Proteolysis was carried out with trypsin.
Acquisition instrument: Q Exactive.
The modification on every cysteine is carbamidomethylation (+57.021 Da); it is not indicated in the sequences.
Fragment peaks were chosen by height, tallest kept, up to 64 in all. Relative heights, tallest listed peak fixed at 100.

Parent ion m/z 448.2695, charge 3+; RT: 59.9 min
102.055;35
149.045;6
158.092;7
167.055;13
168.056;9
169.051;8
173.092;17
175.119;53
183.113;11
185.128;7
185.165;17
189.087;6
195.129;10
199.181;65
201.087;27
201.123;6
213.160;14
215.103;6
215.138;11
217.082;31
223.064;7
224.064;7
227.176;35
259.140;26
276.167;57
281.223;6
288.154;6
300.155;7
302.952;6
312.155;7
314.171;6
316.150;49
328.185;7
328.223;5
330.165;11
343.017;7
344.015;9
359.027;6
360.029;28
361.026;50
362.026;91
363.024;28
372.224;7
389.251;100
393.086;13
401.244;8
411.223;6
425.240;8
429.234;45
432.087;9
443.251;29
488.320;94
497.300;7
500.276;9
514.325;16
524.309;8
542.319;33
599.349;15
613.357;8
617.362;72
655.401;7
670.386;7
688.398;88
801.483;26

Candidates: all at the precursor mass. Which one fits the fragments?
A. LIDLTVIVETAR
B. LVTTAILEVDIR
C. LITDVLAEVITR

Answer C: LITDVLAEVITR.

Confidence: almost certain, 99%
What each peak is:
mz,ion
102.055,imm. E
158.092,y1-NH3+
173.092,internal-AE-CO
175.119,y1+
185.128,internal-LA
185.165,internal-VL-CO
189.087,internal-TD-CO
195.129,y3++
199.181,a2+
201.087,internal-AE
213.160,internal-VL
215.103,internal-DV
215.138,internal-IT
217.082,internal-TD
227.176,b2+
259.140,y2-NH3+
276.167,y2+
300.155,internal-AEV
312.155,internal-ITD-H2O
314.171,internal-LAE
316.150,internal-TDV
328.185,internal-DVL
328.223,b3+
330.165,internal-ITD
372.224,y3-NH3+
389.251,y3+
401.244,y7++
425.240,b4-H2O+
429.234,internal-ITDV
443.251,b4+
488.320,y4+
514.325,a5+
524.309,b5-H2O+
542.319,b5+
599.349,y5-H2O+
617.362,y5+
655.401,b6+
670.386,y6-H2O+
688.398,y6+
801.483,y7+